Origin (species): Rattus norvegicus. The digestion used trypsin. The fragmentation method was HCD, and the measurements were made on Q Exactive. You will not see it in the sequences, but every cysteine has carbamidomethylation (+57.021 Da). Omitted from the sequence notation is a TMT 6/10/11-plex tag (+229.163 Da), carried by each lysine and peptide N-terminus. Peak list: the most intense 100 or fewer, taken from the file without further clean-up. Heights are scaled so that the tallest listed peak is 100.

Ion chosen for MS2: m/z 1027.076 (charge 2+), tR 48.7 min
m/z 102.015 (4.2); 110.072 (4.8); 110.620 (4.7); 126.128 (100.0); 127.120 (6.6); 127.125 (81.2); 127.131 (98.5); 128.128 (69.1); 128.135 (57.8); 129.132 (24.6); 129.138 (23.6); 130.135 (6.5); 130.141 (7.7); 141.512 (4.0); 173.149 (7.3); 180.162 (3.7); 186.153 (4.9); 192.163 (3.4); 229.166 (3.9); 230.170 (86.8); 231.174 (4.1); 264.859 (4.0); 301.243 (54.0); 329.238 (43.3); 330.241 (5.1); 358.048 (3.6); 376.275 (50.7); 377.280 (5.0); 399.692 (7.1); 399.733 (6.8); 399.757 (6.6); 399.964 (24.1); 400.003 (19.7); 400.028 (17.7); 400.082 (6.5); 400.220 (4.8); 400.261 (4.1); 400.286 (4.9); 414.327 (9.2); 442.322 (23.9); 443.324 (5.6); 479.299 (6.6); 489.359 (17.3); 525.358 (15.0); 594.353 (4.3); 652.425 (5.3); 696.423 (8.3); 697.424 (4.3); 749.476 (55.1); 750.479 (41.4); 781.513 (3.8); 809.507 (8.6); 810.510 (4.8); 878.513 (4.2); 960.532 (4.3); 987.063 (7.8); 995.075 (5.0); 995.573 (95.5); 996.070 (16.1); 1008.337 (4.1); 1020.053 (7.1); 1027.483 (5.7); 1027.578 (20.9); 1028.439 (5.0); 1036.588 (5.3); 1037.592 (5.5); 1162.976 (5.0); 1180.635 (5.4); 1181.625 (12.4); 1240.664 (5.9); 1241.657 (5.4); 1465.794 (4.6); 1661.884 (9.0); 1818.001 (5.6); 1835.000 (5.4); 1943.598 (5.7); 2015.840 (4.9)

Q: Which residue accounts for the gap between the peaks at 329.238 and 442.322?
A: The spacing comes out at 113.084. That corresponds to leucine or isoleucine (L/I), residue mass 113.084.

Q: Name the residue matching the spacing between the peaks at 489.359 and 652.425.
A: The observed gap, 163.066, agrees with the residue mass of tyrosine (Y), 163.063.

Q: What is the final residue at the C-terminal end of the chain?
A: Residue: lysine (K).

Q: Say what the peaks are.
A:
mz,ion
376.28,y1+
489.36,y2+
652.43,y3+
749.48,y4+
878.51,y5+
1036.59,y7+
1180.64,y9+
329.24,b1+
442.32,b2+
525.36,b3-CH4SO+
696.42,b5-CH4SO+
809.51,b6-CH4SO+
301.24,a1+
414.33,a2+
995.08,p-CH4SO++
230.17,cleaved tag
126.13,tag reporter
127.12,tag reporter
127.13,tag reporter
127.13,tag reporter
128.13,tag reporter
128.14,tag reporter
129.13,tag reporter
129.14,tag reporter
130.14,tag reporter
130.14,tag reporter
231.17,cleaved tag isotope
330.24,b1+ isotope
377.28,y1+ isotope
443.32,b2+ isotope
697.42,b5-CH4SO+ isotope
750.48,y4+ isotope
810.51,b6-CH4SO+ isotope
1037.59,y7+ isotope

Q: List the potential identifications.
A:
1. VLM(+15.99)GNIGSGTEPYIK (prob. 99%)

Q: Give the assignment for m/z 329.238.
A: At m/z 329.238: b1+, corresponding to the first residue (V), charge 1+.

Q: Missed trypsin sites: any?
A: No missed cleavages.

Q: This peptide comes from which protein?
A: Dedicator of cytokinesis 10 (Dock10, A0ABK0KZN9), residues 527 to 541.

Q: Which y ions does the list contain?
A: y1, y2, y3, y4, y5, y7 and y9.